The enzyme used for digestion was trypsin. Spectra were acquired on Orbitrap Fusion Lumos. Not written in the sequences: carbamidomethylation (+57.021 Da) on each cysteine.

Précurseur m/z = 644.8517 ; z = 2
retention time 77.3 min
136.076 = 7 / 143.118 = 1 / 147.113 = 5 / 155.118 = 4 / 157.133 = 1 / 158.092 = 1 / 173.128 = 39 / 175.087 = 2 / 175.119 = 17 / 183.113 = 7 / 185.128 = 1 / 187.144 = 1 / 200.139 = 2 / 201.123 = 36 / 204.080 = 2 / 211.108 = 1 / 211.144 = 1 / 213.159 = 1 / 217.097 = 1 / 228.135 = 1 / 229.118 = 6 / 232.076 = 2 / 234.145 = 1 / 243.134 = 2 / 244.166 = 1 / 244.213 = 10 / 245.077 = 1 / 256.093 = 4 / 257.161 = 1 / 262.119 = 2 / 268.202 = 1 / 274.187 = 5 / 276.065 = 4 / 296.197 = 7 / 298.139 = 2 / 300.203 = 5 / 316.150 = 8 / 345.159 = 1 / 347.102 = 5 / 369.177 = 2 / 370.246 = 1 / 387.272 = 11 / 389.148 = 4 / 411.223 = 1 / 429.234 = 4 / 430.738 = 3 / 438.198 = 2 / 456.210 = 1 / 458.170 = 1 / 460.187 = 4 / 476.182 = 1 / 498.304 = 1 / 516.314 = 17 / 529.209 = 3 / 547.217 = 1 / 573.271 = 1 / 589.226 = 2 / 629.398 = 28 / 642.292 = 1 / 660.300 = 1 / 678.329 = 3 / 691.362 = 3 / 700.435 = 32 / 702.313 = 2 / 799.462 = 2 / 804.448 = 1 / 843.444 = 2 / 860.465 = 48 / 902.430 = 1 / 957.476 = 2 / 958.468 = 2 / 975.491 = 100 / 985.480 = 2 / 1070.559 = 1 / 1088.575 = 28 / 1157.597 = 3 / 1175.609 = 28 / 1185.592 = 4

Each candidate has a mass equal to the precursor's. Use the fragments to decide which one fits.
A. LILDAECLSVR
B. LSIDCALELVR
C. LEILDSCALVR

Answer B: LSIDCALELVR. Match counts for b and y ions: 3 for A, 15 for B and 6 for C.

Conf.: almost certain, 99%
Labelled peaks: 975.491 y8, 860.465 y7, 173.128 a2, 201.123 b2, 700.435 y6, 629.398 y5, 1175.609 y10, 1088.575 y9, 516.314 y4, 175.119 y1, 387.272 y3, 316.150 internal SID, 296.197 b3-H2O, 183.113 b2-H2O, 229.118 internal ID, 274.187 y2, 347.102 internal DCA, 429.234 b4, 276.065 internal DC, 389.148 internal IDC, 460.187 internal IDCA, 1157.597 y10-H2O, 430.738 y7 2+, 958.468 y8-NH3, 232.076 internal CA, 298.139 internal SID-H2O, 957.476 y8-H2O, 843.444 y7-NH3, 204.080 internal CA-CO, 243.134 internal LE, 476.182 internal SIDC, 660.300 b6, 257.161 y2-NH3, 642.292 b6-H2O, 345.159 internal CAL, 1070.559 y9-H2O, 370.246 y3-NH3, 157.133 internal AL-CO, 158.092 y1-NH3, 498.304 y4-H2O, 185.128 internal AL, 902.430 b8, 411.223 b4-H2O, 213.159 internal LV